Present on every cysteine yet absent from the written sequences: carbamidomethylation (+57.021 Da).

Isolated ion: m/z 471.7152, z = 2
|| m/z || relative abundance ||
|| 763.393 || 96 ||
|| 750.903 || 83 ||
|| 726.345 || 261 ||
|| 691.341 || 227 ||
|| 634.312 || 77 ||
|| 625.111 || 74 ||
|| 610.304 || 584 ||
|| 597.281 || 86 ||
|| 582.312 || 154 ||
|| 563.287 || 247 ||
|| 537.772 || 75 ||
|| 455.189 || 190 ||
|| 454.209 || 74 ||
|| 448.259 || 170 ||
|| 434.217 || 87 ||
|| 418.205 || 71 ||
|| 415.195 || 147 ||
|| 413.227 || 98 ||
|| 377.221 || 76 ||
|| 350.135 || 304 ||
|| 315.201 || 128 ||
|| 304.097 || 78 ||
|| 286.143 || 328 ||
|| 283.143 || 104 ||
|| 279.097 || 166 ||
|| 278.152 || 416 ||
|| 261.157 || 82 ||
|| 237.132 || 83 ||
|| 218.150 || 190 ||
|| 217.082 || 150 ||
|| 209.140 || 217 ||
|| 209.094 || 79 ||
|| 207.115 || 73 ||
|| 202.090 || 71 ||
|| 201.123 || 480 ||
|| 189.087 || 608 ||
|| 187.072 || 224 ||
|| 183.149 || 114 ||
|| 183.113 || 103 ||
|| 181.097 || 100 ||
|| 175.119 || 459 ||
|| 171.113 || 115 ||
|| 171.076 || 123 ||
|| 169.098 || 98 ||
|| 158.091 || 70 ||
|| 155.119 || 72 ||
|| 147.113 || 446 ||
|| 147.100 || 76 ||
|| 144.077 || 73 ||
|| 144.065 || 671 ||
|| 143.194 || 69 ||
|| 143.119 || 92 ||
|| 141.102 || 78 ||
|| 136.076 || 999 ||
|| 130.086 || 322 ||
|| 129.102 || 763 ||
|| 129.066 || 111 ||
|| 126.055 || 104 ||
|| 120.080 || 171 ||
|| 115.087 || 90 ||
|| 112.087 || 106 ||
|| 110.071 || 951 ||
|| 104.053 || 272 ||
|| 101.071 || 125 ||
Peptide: DTYDAVMK (confident)
Modified residues: none
Matched intensity: 37%
Taxon: Cupriavidus metallidurans
Order taken from the database: D1-T2
Peaks accounted for:
* 136.076 = Imm-Y
* 129.102 = y1-H2O
* 189.087 = a2
* 147.113 = y1
* 278.152 = y2
* 130.086 = y1-NH3
* 350.135 = internal YDA
* 104.053 = Imm-M
* 726.345 = y6
* 563.287 = y5
* 448.259 = y4
* 217.082 = b2
* 377.221 = y3

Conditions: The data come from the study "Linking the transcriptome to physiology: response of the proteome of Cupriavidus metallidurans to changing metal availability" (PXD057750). The sample was taken from Cupriavidus metallidurans CH34. Recorded for this sample: medium: Tris-buffered mineral salt medium with sodium gluconate. Cleaved with trypsin. Instrument and fragmentation method: Orbitrap Exploris 480, HCD.